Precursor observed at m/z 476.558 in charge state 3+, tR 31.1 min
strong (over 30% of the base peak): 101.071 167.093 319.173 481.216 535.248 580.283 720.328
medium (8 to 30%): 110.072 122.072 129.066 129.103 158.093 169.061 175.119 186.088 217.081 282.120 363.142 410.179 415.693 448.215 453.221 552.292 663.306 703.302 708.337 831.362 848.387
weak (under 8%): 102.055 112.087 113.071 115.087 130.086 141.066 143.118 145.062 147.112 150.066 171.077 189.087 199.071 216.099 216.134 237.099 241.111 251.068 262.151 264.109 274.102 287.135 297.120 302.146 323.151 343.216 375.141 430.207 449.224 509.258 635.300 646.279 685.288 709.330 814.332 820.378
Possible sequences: {"[Carbamidomethyl]-HSQAVQGQSEGSR": "50%", "H[Carbamidomethyl]SQAVQGQSEGSR": "25%", "none of these": "25%"}
The peaks do not settle the modification site.
Fragment matches for the leading candidate: 101.071 (immonium Q), 102.055 (immonium E), 110.072 (immonium H), 112.087 (immonium R-NH3), 145.062 (internal-GS), 158.093 (y1-NH3), 167.093 (a1), 175.119 (y1), 186.088 (internal-QG), 189.087 (internal-SE-CO), 199.071 (internal-SE-H2O), 216.099 (y4-NH3^2+), 217.081 (internal-SE), 241.111 (b4^2+), 262.151 (y2), 264.109 (b2-H2O), 274.102 (internal-SEG), 282.120 (b2), 287.135 (internal-SQA), 302.146 (y3-NH3), 319.173 (y3), 323.151 (y6-H2O^2+), 410.179 (b3), 415.693 (y8-H2O^2+), 430.207 (y4-H2O), 448.215 (y4), 453.221 (a4), 481.216 (b4), 535.248 (y5), 552.292 (a5), 580.283 (b5), 646.279 (y6-NH3), 663.306 (y6), 703.302 (y7-NH3), 708.337 (b6), 720.328 (y7), 831.362 (y8-NH3), 848.387 (y8)

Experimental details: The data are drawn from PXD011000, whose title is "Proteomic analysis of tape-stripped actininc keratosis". In terms of species, the sample is from Homo sapiens. Protein cleavage by trypsin. Instrument used: Q Exactive. Fragmentation used: HCD.